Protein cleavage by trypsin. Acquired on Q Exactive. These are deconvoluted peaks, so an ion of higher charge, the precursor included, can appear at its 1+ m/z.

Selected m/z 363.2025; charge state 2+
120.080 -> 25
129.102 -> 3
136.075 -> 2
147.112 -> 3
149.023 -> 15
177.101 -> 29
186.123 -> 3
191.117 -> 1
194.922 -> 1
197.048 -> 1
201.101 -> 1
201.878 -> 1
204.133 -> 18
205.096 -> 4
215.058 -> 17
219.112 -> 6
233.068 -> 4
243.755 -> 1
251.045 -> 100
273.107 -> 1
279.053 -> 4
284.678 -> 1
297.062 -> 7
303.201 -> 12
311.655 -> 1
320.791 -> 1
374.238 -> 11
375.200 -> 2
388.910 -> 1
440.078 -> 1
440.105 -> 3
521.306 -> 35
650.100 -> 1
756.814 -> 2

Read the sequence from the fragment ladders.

With m/z 363.2025 and charge 2+, the precursor has a neutral mass of 724.390 Da.

The y ions, taken from the C-terminus, build up from water plus a proton (19.018):
y1 147.112: +128.094 = K
y2 204.133: +57.021 = G
y3 303.201: +99.068 = V
y4 374.238: +71.037 = A
y5 521.306: +147.068 = F
The last y ion falls 204.09 short of MH+, which corresponds to tentatively F + G, order unknown

Sequence with mass gaps: (204.09 Da)FAVGK.

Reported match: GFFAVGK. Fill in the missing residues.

GF weighs 204.090, for the gap of 204.09.
Its calculated mass is 724.391 Da, and the precursor gives 724.390.

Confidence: 0.99
Interpreted peaks:
ion	m/z
F immonium	120.080
y1-H2O	129.102
y1	147.112
a2	177.101
y2-H2O	186.123
internal-FA-CO	191.117
y2	204.133
b2	205.096
internal-FA	219.112
y3	303.201
y4	374.238
internal-FAVG	375.200
y5	521.306